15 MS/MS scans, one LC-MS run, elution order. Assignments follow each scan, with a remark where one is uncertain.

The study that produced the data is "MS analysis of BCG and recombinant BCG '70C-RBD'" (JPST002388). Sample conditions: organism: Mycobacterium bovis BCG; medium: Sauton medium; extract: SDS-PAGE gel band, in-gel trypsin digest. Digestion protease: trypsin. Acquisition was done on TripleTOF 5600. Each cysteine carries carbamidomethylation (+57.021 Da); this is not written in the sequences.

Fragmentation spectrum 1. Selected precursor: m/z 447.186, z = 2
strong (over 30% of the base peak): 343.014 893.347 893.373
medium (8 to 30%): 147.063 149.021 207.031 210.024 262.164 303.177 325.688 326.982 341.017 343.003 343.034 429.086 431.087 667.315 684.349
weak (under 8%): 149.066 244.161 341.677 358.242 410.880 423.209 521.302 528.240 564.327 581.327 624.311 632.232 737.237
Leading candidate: no reliable match

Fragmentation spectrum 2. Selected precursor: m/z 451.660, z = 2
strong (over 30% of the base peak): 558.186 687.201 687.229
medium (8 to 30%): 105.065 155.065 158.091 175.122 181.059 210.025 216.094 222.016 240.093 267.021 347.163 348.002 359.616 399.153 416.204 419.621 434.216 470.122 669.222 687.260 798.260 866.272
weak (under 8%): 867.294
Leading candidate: no confident match

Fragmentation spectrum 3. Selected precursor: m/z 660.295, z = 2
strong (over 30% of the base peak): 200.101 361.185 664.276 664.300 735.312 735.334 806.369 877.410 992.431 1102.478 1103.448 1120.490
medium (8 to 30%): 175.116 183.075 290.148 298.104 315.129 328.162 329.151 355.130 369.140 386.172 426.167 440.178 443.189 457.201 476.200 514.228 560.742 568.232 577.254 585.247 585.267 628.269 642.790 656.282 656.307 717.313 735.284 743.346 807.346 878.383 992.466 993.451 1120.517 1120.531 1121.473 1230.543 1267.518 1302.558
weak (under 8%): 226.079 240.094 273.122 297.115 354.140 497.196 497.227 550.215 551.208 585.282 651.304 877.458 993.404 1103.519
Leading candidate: unassigned

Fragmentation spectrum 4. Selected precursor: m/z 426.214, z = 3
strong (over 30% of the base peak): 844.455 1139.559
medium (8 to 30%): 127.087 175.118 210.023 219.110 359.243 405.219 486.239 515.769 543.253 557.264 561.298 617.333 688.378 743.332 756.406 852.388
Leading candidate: unknown

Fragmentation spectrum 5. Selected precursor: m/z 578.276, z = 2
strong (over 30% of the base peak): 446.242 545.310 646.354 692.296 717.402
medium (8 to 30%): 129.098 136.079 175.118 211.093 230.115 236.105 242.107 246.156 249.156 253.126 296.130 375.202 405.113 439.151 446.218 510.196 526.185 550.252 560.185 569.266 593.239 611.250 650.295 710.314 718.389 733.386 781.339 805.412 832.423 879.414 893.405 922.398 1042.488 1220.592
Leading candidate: no confident match

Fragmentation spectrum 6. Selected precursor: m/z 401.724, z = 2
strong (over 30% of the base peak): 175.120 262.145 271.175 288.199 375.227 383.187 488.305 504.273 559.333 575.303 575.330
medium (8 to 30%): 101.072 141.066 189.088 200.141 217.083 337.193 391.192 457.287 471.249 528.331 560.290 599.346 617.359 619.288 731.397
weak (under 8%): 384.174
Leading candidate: ANEILSR
Confidence: fairly confident
Next best: nothing close
Modified residues: none; Bond coverage: 6 of 6
Fragment matches: y1 (175.120) | y2 (262.145) | y3 (375.227) | y4 (488.305) | y5-18 (599.346) | y5 (617.359) | y6 (731.397)

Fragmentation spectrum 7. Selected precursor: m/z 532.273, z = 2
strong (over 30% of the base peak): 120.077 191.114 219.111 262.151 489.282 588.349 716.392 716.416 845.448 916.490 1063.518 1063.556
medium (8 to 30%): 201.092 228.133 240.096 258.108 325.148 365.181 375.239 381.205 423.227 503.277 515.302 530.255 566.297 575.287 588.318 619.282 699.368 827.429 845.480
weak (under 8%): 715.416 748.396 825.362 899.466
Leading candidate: M(+15.99)NRAVKPMT
Confidence: leaning
Next best: nothing close
Fragment matches: b6-17 (699.368) | b6 (716.392) | y8-17 (899.466) | y8 (916.490)

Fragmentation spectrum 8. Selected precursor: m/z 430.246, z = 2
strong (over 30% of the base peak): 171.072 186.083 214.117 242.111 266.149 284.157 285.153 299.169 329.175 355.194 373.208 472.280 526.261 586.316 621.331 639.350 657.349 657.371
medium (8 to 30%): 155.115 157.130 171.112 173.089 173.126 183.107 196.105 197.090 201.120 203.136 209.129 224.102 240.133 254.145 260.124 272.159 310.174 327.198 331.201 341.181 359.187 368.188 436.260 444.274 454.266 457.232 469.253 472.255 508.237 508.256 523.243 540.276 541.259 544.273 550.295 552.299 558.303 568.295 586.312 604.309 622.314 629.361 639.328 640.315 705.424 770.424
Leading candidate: LSTAVNAIA
Confidence: fairly confident
Next best: nothing close
Modified residues: none; Bond coverage: 7 of 8
Fragment matches: a2 (173.126) | b2-18 (183.107) | b2 (201.120) | y2 (203.136) | int STA-18 (242.111) | int TAV-18 (254.145) | int STA (260.124) | int TAV (272.159) | b3-18 (284.157) | int AVN (285.153) | int NAI (299.169) | b4-18 (355.194) | int STAV (359.187) | b4 (373.208) | a5 (444.274) | b5-18 (454.266) | b5 (472.280) | y6 (558.303) | b6-18 (568.295) | b6 (586.316) | a7 (629.361) | b7-18 (639.350) | b7-17 (640.315) | b7 (657.349) | b8 (770.424)

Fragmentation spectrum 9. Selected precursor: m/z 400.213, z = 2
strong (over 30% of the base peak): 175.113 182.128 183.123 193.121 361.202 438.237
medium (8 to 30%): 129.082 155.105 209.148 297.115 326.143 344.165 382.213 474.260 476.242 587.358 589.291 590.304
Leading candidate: GPNLGWR
Confidence: leaning
Next best: nothing close
Fragment matches: y1 (175.113) | y2-17 (344.165) | y2 (361.202) | b4 (382.213)

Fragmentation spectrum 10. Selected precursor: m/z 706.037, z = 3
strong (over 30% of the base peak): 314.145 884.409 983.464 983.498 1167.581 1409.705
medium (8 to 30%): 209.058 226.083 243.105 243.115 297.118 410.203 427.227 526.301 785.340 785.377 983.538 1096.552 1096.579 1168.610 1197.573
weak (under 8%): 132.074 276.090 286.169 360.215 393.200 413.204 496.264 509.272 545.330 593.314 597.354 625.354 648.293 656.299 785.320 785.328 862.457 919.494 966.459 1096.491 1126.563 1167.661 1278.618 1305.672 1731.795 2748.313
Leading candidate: no peptide assigned

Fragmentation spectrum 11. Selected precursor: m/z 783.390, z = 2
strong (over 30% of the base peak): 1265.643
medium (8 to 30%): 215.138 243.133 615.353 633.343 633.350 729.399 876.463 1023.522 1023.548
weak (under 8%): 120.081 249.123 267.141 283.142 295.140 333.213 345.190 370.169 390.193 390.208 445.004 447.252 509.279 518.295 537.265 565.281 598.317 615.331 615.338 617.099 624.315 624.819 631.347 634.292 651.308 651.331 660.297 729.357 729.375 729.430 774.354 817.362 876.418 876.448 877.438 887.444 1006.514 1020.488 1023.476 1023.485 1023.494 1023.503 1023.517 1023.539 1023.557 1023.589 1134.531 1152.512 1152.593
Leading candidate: not identified

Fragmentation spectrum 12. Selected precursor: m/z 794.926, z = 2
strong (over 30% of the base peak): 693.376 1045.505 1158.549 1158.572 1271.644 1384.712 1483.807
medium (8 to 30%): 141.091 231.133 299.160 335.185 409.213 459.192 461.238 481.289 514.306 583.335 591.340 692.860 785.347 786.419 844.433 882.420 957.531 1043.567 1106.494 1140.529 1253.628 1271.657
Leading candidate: none found

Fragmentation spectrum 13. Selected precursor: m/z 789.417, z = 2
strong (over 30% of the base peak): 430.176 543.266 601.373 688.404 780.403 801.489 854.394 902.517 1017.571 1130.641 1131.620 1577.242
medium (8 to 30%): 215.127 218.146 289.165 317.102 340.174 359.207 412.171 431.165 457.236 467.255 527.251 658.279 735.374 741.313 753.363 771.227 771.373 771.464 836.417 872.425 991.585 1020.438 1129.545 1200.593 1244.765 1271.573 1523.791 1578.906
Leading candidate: unidentified

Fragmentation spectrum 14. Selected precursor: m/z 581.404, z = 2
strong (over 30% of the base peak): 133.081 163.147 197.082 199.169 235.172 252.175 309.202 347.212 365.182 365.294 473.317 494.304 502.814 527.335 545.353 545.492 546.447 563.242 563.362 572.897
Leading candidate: unidentified

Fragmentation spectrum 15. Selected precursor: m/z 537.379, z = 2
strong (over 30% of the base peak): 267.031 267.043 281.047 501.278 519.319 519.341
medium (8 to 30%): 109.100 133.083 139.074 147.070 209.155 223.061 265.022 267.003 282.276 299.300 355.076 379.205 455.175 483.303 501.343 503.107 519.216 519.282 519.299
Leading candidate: no confident match